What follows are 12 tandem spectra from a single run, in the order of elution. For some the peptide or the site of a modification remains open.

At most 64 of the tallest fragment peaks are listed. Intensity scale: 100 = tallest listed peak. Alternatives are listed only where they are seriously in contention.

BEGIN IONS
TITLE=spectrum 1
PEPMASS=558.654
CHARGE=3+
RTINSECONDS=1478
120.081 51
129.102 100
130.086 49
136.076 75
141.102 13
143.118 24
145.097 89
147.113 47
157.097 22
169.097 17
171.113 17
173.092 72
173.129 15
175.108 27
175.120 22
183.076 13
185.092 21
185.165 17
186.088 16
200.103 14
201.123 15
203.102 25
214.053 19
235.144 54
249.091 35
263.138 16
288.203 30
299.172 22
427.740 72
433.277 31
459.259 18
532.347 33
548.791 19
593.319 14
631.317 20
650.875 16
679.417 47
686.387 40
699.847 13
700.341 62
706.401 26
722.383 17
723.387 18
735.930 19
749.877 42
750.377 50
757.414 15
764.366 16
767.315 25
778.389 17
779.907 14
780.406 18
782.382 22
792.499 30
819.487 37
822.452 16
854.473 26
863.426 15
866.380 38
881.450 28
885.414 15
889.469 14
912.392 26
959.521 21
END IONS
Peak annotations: y1 +K = 147.11, y4 +GTK = 433.28, y5 +V = 532.35, y6 +F = 679.42, y7 +L = 792.50, y12²⁺ = 650.88, y13²⁺ +A = 686.39, y14²⁺ +V = 735.93, b2 +TT = 203.10, b8 = 782.38, b9 +V = 881.45, y1-H2O = 129.10, y1-NH3 = 130.09, b2-H2O = 185.09, b8-H2O = 764.37, a2 = 175.11, imm(F) = 120.08
Hits: {"TTVAHNGTVLFVGTKK picked at isotope +1": "99%"}
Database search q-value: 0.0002

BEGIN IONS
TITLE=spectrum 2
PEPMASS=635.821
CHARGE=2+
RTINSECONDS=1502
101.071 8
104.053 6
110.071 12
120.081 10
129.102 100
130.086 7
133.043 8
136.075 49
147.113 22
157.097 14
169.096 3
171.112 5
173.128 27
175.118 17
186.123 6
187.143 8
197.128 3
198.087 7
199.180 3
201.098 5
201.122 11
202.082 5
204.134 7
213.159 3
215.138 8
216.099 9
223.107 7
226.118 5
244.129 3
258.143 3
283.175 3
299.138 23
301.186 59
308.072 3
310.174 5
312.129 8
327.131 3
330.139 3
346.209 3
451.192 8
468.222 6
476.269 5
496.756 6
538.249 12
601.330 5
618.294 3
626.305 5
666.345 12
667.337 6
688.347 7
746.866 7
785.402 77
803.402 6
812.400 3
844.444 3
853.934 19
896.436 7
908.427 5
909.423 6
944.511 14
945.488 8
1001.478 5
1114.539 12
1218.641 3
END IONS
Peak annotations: y4 = 476.27, y6 +PD = 688.35, y7 +P = 785.40, y11 = 1114.54, b2 +GV = 157.10, y8-NH3 = 896.44, b6-H2O = 468.22, a2 = 129.10, a3 = 186.12, internal GGS = 202.08, internal GGSQ = 330.14, internal PPDID = 538.25, internal PPDIDK = 666.35, imm(Q) = 101.07
Hits: {"GVGGSQPPDIDKT": "50%"}

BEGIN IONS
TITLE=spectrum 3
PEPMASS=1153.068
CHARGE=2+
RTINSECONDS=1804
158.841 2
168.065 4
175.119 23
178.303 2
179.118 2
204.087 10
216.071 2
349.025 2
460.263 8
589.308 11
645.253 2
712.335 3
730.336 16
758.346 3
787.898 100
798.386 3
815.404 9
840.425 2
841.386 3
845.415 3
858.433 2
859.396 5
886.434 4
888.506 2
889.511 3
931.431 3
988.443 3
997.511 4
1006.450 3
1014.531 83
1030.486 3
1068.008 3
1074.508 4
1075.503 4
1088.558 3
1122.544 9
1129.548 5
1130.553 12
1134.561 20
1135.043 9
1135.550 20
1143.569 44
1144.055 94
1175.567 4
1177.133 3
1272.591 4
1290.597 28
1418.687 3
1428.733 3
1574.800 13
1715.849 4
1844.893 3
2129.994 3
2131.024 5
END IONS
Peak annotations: y1 +R = 175.12, y3 +RE = 460.26, y4 +E = 589.31, y6 +PE = 815.40, y7 +A = 886.43, y8 +K = 1014.53, y9 +D = 1129.55, y13 = 1574.80, y13²⁺ = 787.90, y14²⁺ +D = 845.42, b8 = 730.34, b12 = 1175.57, b13 +D = 1290.60, b14 +K = 1418.69, b17 +APE = 1715.85, b18 +E = 1844.89, b20 +RE = 2129.99, y6-NH3 = 798.39, y8-NH3 = 997.51, y18-NH3²⁺ = 1030.49, b8-H2O = 712.34, b9-H2O = 859.40, b10-NH3 = 931.43, b13-H2O = 1272.59, precursor-H2O²⁺ = 1143.57, precursor-NH3²⁺ = 1144.06, y9 13C = 1130.55
Hits: {"VAGNTATDFANIDKAPEERER picked at isotope +1": "90%"}
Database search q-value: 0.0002

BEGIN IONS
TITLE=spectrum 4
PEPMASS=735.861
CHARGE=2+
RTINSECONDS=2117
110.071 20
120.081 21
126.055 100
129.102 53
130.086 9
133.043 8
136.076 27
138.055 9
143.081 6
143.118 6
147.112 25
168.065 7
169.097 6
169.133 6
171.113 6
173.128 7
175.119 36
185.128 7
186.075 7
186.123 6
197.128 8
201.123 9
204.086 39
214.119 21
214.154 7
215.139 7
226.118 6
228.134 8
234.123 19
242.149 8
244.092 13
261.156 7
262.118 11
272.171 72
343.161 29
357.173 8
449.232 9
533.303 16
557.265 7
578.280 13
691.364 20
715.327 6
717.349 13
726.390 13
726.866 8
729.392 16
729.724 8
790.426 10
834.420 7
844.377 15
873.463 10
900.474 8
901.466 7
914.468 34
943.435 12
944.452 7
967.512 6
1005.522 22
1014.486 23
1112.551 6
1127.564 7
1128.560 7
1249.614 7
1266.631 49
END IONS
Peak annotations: y1 +R = 175.12, y10 = 914.47, y12 +DV = 1128.56, b3 +GAD = 244.09, b4 +V = 343.16
Hits: {"GADVDVPAGDIGTGAR": "55%"}

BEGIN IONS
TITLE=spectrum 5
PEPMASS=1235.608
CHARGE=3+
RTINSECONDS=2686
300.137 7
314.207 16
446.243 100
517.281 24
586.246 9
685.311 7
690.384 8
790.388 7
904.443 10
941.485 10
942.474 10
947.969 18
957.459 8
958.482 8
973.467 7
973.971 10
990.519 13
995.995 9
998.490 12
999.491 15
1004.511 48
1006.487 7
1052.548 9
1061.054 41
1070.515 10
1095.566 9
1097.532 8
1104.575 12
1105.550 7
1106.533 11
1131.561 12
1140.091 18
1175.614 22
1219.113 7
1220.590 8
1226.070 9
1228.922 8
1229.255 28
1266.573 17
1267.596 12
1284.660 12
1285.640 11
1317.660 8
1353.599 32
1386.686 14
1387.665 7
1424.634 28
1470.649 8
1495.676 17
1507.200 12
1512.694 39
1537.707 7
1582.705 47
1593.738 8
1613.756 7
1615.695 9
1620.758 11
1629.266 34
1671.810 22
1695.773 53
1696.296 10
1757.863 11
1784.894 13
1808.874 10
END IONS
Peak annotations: y4 = 446.24, y5 +A = 517.28, y7 +C[+57.0215]L = 790.39, y8 +N = 904.44, y10 +TT = 1106.53, y11 +C[+57.0215] = 1266.57, y12 +S = 1353.60, y13 +A = 1424.63, y14 +A = 1495.68, y15 +S = 1582.71, y16 +I = 1695.77, y17 +I = 1808.87, y18²⁺ +H = 973.47, y27²⁺ = 1507.20, y29²⁺ +NV = 1613.76, b3 +TIV = 314.21, b6 +YNV = 690.38, b8 +NH = 941.49, b9 +E = 1070.52, b11 +TL = 1284.66, b15 = 1757.86, b16²⁺ +H = 947.97, b17²⁺ +I = 1004.51, b18²⁺ +I = 1061.05, b19²⁺ +S = 1104.58, b20²⁺ +A = 1140.09, b21²⁺ +A = 1175.61, b22²⁺ +S = 1219.11, b28²⁺ = 1593.74, b29²⁺ +A = 1629.27, b17-NH3²⁺ = 996.00, b18-NH3²⁺ = 1052.55, b19-H2O²⁺ = 1095.57, b20-NH3²⁺ = 1131.56, b29-NH3²⁺ = 1620.76, precursor-H2O³⁺ = 1228.92, precursor-NH3³⁺ = 1229.26, internal APM = 300.14, y18²⁺ 13C = 973.97
Hits: {"TIVYNVNHETLTKEDHIISAASC[+57.0215]TTNC[+57.0215]LAPMAK picked at isotope +2": "99%"}
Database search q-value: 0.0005

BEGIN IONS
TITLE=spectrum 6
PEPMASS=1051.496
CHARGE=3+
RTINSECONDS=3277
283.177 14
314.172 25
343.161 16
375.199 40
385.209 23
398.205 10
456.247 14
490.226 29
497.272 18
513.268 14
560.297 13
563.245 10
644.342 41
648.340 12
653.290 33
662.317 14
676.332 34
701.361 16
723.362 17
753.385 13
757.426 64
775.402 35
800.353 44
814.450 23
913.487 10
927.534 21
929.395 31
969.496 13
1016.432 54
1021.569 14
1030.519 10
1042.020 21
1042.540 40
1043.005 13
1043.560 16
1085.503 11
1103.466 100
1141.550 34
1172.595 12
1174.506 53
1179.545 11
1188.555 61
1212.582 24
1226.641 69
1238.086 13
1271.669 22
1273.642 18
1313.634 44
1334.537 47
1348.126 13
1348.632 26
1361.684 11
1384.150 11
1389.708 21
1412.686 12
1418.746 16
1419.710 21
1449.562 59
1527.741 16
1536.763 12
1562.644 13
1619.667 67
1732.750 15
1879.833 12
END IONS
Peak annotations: y3 +AER = 375.20, y4 +D = 490.23, y5 +Y = 653.29, y6 +F = 800.35, y7 +E = 929.40, y8 +S = 1016.43, y9 +S = 1103.47, y10 +A = 1174.51, y11 +C[+57.0215] = 1334.54, y12 +D = 1449.56, y13 +L = 1562.64, y14 +G = 1619.67, y15 +I = 1732.75, y16 +F = 1879.83, y21²⁺ = 1188.56, y22²⁺ +V = 1238.09, y24²⁺ +GY = 1348.13, b3 +AIE = 314.17, b4 +A = 385.21, b5 +A = 456.25, b6 +G = 513.27, b7 +Y = 676.33, b8 +V = 775.40, b12 = 1172.60, b13 +V = 1271.67, b14 +F = 1418.75, y21-H2O²⁺ = 1179.55, b14-NH3²⁺ = 701.36, a7 = 648.34, internal PGK = 283.18, internal PGKD = 398.21, internal PGKDV = 497.27, internal PGKDVF = 644.34, y24²⁺ 13C = 1348.63
Hits: {"AIEAAGYVPGKDVFIGLDC[+57.0215]ASSEFYDAER picked at isotope +2": "99%"}
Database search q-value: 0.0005

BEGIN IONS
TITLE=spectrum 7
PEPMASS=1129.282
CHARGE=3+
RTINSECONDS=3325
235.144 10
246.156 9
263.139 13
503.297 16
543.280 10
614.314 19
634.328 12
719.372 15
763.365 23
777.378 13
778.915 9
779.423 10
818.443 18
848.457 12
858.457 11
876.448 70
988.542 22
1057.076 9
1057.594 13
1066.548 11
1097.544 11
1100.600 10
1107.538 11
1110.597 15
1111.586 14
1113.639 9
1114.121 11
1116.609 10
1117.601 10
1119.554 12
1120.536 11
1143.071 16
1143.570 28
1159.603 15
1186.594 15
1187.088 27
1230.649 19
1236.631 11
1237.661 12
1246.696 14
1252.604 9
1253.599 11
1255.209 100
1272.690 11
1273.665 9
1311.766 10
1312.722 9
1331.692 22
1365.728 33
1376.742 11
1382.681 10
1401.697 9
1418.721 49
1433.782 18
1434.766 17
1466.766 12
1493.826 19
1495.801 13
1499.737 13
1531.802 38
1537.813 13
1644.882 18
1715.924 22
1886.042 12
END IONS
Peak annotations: y2 +AR = 246.16, y4 +KE = 503.30, y6 +TD = 719.37, y7 +V = 818.44, y9 +GI = 988.54, y10 +Q = 1116.61, y11 +N = 1230.65, y12 +T = 1331.69, y13 +S = 1418.72, y14 +L = 1531.80, y15 +I = 1644.88, y16 +A = 1715.92, y16²⁺ = 858.46, y18 +GI = 1886.04, y21²⁺ +GGL = 1057.08, y22²⁺ +L = 1113.64, y25²⁺ +PSV = 1255.21, y26²⁺ +I = 1311.77, y28²⁺ +DE = 1433.78, b2 +VY = 263.14, b6 = 634.33, b7 +E = 763.37, b8 +I = 876.45, b11 +PSV = 1159.60, b12 +L = 1272.69, b16²⁺ = 778.92, y13-NH3 = 1401.70, y25-NH3²⁺ = 1246.70, a2 = 235.14, a8 = 848.46, b16²⁺ 13C = 779.42
Hits: {"VYAGKDEIPSVLGGLGIAILSTNQGIVTDKEAR picked at isotope +1": "99%"}
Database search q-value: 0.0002

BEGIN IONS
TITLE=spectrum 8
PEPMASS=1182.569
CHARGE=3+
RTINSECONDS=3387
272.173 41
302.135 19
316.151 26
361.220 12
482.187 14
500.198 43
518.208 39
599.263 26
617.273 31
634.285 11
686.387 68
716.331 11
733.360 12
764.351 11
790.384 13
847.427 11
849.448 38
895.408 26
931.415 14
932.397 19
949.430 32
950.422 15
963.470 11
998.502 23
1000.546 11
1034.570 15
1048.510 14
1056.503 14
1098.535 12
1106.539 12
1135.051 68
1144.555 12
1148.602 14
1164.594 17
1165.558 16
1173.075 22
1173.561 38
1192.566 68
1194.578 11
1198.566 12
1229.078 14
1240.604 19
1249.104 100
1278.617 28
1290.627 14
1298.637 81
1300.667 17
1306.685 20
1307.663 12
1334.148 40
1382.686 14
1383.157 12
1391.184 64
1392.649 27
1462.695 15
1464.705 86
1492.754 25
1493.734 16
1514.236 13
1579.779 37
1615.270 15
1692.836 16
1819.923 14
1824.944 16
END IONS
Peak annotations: y3 +SVR = 361.22, y6 +PVE = 686.39, y7 +Y = 849.45, y9 +GK = 1034.57, y10 +N = 1148.60, y12 +SA = 1306.69, y14 +GE = 1492.75, y15 +S = 1579.78, y15²⁺ = 790.38, y16 +L = 1692.84, y19²⁺ +ATM = 998.50, y21²⁺ +TD = 1106.54, y22²⁺ +G = 1135.05, y23²⁺ +D = 1192.57, y24²⁺ +I = 1249.10, y25²⁺ +V = 1298.64, y26²⁺ +A = 1334.15, y27²⁺ +N = 1391.18, y28²⁺ +F = 1464.71, y29²⁺ +V = 1514.24, y31²⁺ +SD = 1615.27, b3 +SEV = 316.15, b5 +SD = 518.21, b6 +V = 617.27, b7 +F = 764.35, b9 +NA = 949.43, b10 +V = 1048.51, y24-NH3²⁺ = 1240.60, b5-H2O = 500.20, b6-H2O = 599.26, b9-H2O = 931.42, b9-NH3 = 932.40, b11-NH3 = 1144.56, internal VSD = 302.14
Hits: {"SEVSDVFNAVIDGTDATMLSGESANGKYPVESVR picked at isotope +1": "99%"}
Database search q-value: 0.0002

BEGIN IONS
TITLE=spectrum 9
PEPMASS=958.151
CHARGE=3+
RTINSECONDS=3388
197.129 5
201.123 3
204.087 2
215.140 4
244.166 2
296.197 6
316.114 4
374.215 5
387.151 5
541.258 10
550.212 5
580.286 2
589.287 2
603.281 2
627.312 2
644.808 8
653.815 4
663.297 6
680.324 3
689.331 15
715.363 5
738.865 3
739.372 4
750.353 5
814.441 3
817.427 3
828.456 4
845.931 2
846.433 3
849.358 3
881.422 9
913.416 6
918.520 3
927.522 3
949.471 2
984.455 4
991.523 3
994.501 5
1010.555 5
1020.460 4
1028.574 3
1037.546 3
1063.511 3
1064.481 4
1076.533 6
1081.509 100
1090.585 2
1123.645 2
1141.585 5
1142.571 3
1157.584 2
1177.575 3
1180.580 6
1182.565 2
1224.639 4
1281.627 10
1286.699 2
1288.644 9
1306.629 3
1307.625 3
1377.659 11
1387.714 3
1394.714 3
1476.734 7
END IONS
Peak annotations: y3 +AQR = 374.22, y5 +ND = 603.28, y6 +F = 750.35, y7 +Y = 913.42, y8 +A = 984.46, y9 +P = 1081.51, y9²⁺ = 541.26, y10 +V = 1180.58, y11 +T = 1281.63, y12 +I = 1394.71, b3 +DAE = 316.11, b4 +A = 387.15, b5 +Y = 550.21, b6 +L = 663.30, b8 +GE = 849.36, b10 +KV = 1076.53, b11 +T = 1177.58, b11²⁺ = 589.29, b12 +E = 1306.63, b12²⁺ = 653.82, b13 +A = 1377.66, b13²⁺ = 689.33, b14 +V = 1476.73, b14²⁺ = 738.87, b16²⁺ +IT = 845.93, y9-H2O = 1063.51, y9-NH3 = 1064.48, b11-H2O²⁺ = 580.29, b12-H2O²⁺ = 644.81, b13-H2O²⁺ = 680.32, internal VP = 197.13, internal VT = 201.12, internal IT = 215.14, b14²⁺ 13C = 739.37, b16²⁺ 13C = 846.43, b12 13C = 1307.63
Hits: {"DAEAYLGEKVTEAVITVPAYFNDAQR picked at isotope +2": "99%"}
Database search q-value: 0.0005

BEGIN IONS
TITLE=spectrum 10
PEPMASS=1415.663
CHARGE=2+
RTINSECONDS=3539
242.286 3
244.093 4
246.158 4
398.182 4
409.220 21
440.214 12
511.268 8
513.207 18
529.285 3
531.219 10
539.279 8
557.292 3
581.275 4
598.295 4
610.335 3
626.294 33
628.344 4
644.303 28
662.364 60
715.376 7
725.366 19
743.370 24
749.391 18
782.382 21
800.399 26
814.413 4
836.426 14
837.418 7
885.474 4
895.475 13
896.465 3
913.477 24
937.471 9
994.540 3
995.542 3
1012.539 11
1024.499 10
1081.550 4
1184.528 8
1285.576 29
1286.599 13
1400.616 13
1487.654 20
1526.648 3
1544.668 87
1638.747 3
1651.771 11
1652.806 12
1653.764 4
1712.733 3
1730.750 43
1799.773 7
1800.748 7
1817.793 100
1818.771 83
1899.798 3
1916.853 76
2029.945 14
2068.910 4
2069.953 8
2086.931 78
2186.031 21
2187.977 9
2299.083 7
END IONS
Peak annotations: y2 +AR = 246.16, y3 +Y = 409.22, y6 +PGV = 662.36, y7 +S = 749.39, y8 +S = 836.43, y9 +T = 937.47, y10 +S = 1024.50, y11 +C[+57.0215] = 1184.53, y12 +T = 1285.58, y13 +D = 1400.62, y14 +S = 1487.65, y15 +G = 1544.67, y16 +W = 1730.75, y17 +S = 1817.79, y18 +V = 1916.85, y19 +I = 2029.95, y20 +G = 2086.93, y21 +V = 2186.03, y22 +L = 2299.08, b3 +DGA = 244.09, b5 +WT = 531.22, b6 +L = 644.30, b7 +V = 743.37, b8 +G = 800.40, b9 +I = 913.48, b10 +V = 1012.54, y15-H2O = 1526.65, y16-H2O = 1712.73, y17-H2O = 1799.77, y17-NH3 = 1800.75, y18-NH3 = 1899.80, y20-H2O = 2068.91, y20-NH3 = 2069.95, b5-H2O = 513.21, b6-H2O = 626.29, b7-H2O = 725.37, b8-H2O = 782.38, b9-H2O = 895.48, b10-H2O = 994.54, b11-H2O = 1081.55, a7 = 715.38, b10-H2O 13C = 995.54
Hits: {"DGAWTLVGIVSWGSDTC[+57.0215]STSSPGVYAR picked at isotope +1": "99%"}
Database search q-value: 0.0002; Protein: Chymotrypsinogen B (CTRB1, P17538)

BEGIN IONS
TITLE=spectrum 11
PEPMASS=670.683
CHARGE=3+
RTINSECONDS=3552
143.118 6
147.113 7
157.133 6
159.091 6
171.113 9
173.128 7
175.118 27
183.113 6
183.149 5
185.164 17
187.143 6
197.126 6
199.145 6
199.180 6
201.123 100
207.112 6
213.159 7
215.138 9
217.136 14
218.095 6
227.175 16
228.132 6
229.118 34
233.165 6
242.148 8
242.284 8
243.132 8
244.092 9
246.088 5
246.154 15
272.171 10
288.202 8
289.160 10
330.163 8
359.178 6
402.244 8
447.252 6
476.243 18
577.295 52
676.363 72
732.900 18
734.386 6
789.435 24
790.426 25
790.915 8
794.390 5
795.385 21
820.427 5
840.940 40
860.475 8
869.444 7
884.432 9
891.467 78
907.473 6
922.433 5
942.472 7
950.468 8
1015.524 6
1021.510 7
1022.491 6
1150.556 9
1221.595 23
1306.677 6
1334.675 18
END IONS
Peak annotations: -
Hits: unidentified

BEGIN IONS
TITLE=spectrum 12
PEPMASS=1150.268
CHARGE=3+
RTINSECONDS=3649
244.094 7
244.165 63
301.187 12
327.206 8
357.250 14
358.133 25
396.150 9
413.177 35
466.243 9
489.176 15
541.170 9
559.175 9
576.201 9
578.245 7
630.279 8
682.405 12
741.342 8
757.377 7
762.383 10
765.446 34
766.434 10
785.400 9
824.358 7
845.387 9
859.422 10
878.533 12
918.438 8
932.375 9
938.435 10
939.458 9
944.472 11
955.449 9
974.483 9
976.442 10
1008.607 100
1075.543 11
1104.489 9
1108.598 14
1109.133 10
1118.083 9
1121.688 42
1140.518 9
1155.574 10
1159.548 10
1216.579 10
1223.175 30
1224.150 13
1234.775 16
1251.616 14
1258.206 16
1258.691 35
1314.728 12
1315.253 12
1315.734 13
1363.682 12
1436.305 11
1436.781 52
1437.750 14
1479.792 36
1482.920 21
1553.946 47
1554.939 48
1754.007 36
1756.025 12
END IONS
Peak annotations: y2 +PK = 244.17, y3 +I = 357.25, y10 = 1108.60, b9 = 1140.52, b16²⁺ = 938.44, b25²⁺ = 1437.75, b10-NH3 = 1251.62
Hits: {"GNQVYRC[+57.0215]VYKPMQPGPHVVKIFFAGDTIPK picked at isotope +2": "40%"}

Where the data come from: Protease used: trypsin.